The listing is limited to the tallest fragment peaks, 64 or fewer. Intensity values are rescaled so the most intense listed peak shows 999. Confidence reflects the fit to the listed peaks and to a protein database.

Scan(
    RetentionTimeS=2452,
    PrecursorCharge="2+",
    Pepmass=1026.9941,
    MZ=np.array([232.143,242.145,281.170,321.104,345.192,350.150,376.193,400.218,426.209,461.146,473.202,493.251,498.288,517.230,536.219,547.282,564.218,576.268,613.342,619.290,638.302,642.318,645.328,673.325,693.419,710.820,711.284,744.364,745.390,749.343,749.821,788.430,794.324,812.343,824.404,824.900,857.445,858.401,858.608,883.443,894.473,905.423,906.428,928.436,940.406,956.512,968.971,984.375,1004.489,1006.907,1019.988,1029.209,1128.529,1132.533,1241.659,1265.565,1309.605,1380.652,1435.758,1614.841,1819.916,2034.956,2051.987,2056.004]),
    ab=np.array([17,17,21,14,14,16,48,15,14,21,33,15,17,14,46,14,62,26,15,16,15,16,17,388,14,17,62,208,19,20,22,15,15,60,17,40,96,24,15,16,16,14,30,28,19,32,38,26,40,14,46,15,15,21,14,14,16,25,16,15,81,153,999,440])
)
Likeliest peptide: MADM(+15.99)VFTGDLVLAPAEGSGR
Match confidence: 75%
Close rivals: M(+15.99)ADMVFTGDLVLAPAEGSGR, 25%
Localization is not certain.
Protein match: Zn-dependent hydrolase, glyoxalase II family (CCNA_00483, A0A0H3C6Y7); Protein positions: 154-173; Neutral mass: 2051.974 Da
What each peak is (best match):
y2 232.14
y4 376.19
a5 536.22
b5 564.22
y6 576.27
y7 673.33
b6 711.28
y8 744.36
y15^2 745.39
b7-18 794.32
b7 812.34
y9 857.45
y10 956.51
b9 984.38
b11-64 1132.53
y13 1241.66
b12 1309.61
b13 1380.65

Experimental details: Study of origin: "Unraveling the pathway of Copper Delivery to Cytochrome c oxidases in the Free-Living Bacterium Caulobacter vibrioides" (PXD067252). The sample originates from Caulobacter vibrioides NA1000. Experimental condition: strain: NA1000; material: whole cells. Peptides were generated by digestion with trypsin. The mass spectrometer used for acquisition was timsTOF Pro.